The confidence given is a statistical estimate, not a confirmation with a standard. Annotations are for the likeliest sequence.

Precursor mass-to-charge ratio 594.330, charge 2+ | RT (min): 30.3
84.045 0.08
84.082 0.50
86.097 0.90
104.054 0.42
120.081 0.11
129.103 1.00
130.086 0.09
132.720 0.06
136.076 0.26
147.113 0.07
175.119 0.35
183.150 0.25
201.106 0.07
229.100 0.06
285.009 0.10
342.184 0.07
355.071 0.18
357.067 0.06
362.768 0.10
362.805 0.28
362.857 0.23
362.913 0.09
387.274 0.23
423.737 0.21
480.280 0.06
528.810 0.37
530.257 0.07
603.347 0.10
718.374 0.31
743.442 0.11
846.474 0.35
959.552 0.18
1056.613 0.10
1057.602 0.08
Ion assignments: 175.119 = y1, 387.274 = y3, 603.347 = y5, 718.374 = y6, 846.474 = y7, 423.737 = y7++, 959.552 = y8, 480.280 = y8++, 1056.613 = y9, 528.810 = y9++, 229.100 = b2, 342.184 = b3, 201.106 = a2, 84.082 = K-NH3 immonium, 86.097 = L/I immonium, 104.054 = M immonium
What it could be:
  MPLKDTDLVR - almost certain
Modified residues: none; Formula: C51H90N14O16S; Intensity explained: 57%; Source protein: Uncharacterized protein DDB_G0279527 (DDB_G0279527, Q54WN8); Measured neutral mass: 1186.645 Da; Order not shown by the fragments: T6-D7, L8-V9

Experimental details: The sample was obtained from Dictyostelium discoideum. Digestion of the proteins employed trypsin. Which instrument and fragmentation? Q Exactive and HCD.